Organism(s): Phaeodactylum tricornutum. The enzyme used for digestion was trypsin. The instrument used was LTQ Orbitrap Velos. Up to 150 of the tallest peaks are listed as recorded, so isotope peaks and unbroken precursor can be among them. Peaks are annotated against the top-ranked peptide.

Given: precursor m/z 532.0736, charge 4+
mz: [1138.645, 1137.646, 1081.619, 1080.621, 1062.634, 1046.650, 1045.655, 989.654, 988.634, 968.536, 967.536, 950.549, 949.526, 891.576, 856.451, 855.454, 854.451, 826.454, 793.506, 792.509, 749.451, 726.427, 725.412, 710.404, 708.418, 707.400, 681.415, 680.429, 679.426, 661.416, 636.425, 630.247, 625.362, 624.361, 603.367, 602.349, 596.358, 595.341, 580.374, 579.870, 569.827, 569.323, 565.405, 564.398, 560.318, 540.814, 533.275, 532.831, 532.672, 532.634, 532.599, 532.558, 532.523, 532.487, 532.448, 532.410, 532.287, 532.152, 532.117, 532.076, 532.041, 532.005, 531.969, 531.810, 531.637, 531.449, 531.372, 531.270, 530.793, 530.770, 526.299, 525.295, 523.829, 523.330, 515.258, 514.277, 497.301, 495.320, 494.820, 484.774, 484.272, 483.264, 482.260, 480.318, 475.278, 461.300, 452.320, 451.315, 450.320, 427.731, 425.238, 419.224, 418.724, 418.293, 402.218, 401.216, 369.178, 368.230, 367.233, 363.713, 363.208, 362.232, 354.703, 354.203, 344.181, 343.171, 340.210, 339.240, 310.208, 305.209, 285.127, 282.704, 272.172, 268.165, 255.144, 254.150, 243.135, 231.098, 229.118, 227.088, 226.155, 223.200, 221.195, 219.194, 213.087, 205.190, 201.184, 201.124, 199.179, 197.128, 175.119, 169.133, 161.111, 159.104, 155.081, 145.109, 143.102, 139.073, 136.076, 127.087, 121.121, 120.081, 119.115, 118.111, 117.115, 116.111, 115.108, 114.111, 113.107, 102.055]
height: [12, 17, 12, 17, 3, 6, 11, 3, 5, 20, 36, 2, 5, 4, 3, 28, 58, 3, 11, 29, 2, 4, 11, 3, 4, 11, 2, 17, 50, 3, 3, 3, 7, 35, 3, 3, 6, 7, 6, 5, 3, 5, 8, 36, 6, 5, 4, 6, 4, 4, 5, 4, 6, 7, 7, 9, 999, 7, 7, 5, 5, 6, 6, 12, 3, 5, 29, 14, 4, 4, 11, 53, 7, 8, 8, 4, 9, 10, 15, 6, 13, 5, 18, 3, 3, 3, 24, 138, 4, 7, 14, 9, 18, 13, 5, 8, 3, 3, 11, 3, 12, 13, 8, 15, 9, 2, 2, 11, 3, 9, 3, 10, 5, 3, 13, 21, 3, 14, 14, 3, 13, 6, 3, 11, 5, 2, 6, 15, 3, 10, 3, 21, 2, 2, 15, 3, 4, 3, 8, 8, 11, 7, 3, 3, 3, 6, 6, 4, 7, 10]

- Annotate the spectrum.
  y1 +K[iTRAQ8plex] 451.315, y2 +I 564.398, y2++ 282.704, y3 +D 679.426, y4 +L 792.509, y5 +V 891.576, y6 +P 988.634, y6++ 494.820, y7 +G 1045.655, y7++ 523.330, y8++ +I 579.870, b1 +[iTRAQ8plex]-G 362.232, b2 +Y 525.295, b3 +V 624.361, b4 +T 725.412, b5 +Q[Deamidated] 854.451, b6 +I 967.536, b7 +I 1080.621, b8 +G 1137.646, y3-H2O 661.416, b4-H2O 707.400, b6-H2O 949.526, a2 497.301, a5 826.454, int GP-CO 127.087, int GP 155.081, int PV-CO 169.133, int PV 197.128, int VT 201.124, int TQ[Deamidated]-H2O 213.087, int LD 229.118, int TQ[Deamidated] 231.098, int Q[Deamidated]I 243.135, int GPV 254.150, int IGP 268.165, int TQ[Deamidated]I 344.181, int IGPV 367.233, int PVLD 425.238, Imm-Y 136.076, tag ion 305.209, tag reporter 113.107, tag reporter 114.111, tag reporter 115.108, tag reporter 116.111, tag reporter 117.115, tag reporter 118.111, tag reporter 119.115, tag reporter 121.121, y1 isotope 452.320, y6++ isotope 495.320, y7++ isotope 523.829, b2 isotope 526.299, y2 isotope 565.405, y8++ isotope 580.374, b3 isotope 625.362, y3 isotope 680.429, y4 isotope 793.506, b5 isotope 855.454, b5 2nd isotope 856.451, b6 isotope 968.536, y7 isotope 1046.650, b7 isotope 1081.619, b8 isotope 1138.645

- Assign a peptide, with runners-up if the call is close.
  * [iTRAQ8plex]-GYVTQ[Deamidated]IIGPVLDIK[iTRAQ8plex]: very strong, 99%